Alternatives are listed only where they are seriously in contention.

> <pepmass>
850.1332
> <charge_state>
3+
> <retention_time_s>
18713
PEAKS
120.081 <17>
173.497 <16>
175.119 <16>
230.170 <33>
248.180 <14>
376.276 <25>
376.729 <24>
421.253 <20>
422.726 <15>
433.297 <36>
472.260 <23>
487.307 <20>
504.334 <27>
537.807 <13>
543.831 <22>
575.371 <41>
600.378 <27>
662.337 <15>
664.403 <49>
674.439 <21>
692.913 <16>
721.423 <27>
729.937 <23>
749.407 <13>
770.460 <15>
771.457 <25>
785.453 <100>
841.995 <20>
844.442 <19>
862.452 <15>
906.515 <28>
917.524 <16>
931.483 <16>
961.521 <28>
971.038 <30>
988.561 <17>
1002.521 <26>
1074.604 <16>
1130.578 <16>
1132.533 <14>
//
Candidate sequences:
1. [+229.1629]-M[+15.9949]GIDISVLMGANIANEVAAGK[+229.1629] (confidence 99%)
Modifications: a TMT 6/10/11-plex tag on the N-terminus, oxidation on M1 and a TMT 6/10/11-plex tag on K21
Formula: C104[13C]8H192N26[15N]2O34S2
Monoisotopic mass: 2547.3806 Da
Backbone bonds with an ion: 11 of 20
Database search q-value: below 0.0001
Peak labels:
230.17,whole tag
376.28,y1
433.30,y2
487.31,y3-NH3
504.33,y3
575.37,y4
662.34,b4
674.44,y5
844.44,b6-H2O
862.45,b6
917.52,y7
961.52,b7
988.56,y8
1074.60,b8

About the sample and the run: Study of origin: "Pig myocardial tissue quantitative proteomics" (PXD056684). The sample originates from Sus scrofa domesticus. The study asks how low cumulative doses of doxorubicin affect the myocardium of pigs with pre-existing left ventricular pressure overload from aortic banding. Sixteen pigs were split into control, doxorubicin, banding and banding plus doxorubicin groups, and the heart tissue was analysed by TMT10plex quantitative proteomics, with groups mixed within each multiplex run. The sample: strain: Large White; material: myocardial tissue. Protease for the digest: trypsin. The peptide ions were fragmented by HCD; the mass spectrometer was Orbitrap Fusion.